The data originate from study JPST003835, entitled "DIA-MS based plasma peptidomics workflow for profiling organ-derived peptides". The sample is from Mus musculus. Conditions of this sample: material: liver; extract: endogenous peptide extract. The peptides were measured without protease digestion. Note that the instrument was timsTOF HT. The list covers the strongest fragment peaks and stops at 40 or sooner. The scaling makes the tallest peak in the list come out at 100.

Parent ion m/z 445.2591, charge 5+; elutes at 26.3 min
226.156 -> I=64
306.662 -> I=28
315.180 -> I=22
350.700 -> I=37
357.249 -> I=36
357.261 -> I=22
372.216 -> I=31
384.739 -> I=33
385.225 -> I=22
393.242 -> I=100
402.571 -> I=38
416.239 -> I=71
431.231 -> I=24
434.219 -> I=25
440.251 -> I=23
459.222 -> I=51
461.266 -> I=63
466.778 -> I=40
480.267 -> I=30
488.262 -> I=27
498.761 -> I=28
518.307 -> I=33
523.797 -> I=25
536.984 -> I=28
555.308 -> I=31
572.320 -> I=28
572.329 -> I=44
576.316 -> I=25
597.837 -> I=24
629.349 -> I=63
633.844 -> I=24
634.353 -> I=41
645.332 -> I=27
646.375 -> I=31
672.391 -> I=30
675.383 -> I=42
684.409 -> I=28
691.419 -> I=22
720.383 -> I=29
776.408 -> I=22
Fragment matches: 357.249 = y3 +PKL; 402.571 = y11^3; 572.329 = b4; 629.349 = b5 +G; 315.180 = b5^2; 350.700 = b6^2 +A; 675.383 = b12^2; 384.739 = y7-H2O^2; 385.225 = y7-NH3^2; 555.308 = b4-NH3; 306.662 = b5-NH3^2; 416.239 = a3
Potential peptides:
- RTWKGAIFGGFKSKDSVPKL [fairly high]
Formula: C104H164N28O26
Precursor mass error: +9.9 ppm
Explained intensity: 33%
Bond coverage: 6 of 19
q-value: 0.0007
Species: Mus musculus
Order not fixed by the main ion series: R1-K4, I7-G9, G10-K12, S13-V17, P18-L20